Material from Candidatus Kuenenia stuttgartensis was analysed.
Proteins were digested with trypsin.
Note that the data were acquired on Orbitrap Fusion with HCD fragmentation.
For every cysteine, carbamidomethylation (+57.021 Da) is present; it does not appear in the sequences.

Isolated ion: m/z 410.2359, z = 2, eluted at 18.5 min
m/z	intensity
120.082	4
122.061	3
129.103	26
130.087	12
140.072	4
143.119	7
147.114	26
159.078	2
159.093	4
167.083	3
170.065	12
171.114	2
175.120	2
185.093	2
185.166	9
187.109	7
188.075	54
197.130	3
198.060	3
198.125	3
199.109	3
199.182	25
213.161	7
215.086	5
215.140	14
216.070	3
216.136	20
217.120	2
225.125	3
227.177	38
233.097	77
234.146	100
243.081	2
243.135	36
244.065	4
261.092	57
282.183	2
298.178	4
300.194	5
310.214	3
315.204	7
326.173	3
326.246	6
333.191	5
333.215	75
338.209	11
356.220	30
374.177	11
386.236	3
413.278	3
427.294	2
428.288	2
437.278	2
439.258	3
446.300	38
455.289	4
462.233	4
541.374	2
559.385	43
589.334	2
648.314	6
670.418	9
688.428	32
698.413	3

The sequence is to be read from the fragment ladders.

Neutral precursor mass: 818.457 Da, from m/z 410.2359 at charge 2+.

The y ladder begins at 19.018 (water plus a proton) and is read from the C-terminus:
y1 147.114: +128.096 = K
y2 234.146: +87.032 = S
y3 333.215: +99.069 = V
y4 446.300: +113.085 = L/I
y5 559.385: +113.085 = L/I
y6 688.428: +129.043 = E
What remains between the final y ion and the whole peptide (MH+)? 131.04 = M

b ladder, starting at 1.007 for a proton, read from the N-terminus:
b2 261.092: +260.085 = a gap consistent with E + M
b3 374.177: +113.085 = L/I

The peptide in the match is MEIIVSK, at 818.457 Da by calculation. The ladders do not distinguish L from I.

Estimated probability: 0.99
Assigned peaks: 129.103 -> y(1)-H2O; 130.087 -> y(1)-NH3; 147.114 -> y(1); 185.166 -> internal IV-CO; 187.109 -> internal VS; 199.182 -> internal II-CO; 213.161 -> internal IV; 215.140 -> y(4)-NH3++; 216.136 -> y(2)-H2O; 217.120 -> y(2)-NH3; 225.125 -> internal EI-H2O; 227.177 -> internal II; 233.097 -> a(2); 234.146 -> y(2); 243.081 -> b(2)-H2O; 243.135 -> internal EI; 261.092 -> b(2); 282.183 -> internal IVS-H2O; 300.194 -> internal IVS; 315.204 -> y(3)-H2O; 326.246 -> internal IIV; 333.215 -> y(3); 338.209 -> internal EII-H2O; 356.220 -> internal EII; 374.177 -> b(3); 413.278 -> internal IIVS; 428.288 -> y(4)-H2O; 446.300 -> y(4); 455.289 -> internal EIIV; 541.374 -> y(5)-H2O; 559.385 -> y(5); 670.418 -> y(6)-H2O; 688.428 -> y(6)